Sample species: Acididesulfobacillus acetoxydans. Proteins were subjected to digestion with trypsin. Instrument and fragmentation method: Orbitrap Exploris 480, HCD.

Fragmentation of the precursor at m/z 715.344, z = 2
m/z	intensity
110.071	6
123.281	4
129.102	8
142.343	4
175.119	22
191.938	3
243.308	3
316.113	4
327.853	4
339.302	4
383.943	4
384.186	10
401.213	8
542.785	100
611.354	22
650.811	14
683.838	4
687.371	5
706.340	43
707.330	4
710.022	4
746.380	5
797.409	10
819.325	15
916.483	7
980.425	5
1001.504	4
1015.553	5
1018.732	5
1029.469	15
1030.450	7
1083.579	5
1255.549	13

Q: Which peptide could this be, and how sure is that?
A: ETDMRGEPLPER
Est. probability: 99%

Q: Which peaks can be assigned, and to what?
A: 175.119 -> y1 | 384.186 -> y3-17 | 401.213 -> y3 | 542.785 -> y9^2+ | 611.354 -> y5 | 650.811 -> y11^2+ | 706.340 -> precursor-18^2+ | 797.409 -> y7 | 819.325 -> b7 | 1029.469 -> b9 | 1255.549 -> b11

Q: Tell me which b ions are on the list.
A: b7, b9 and b11.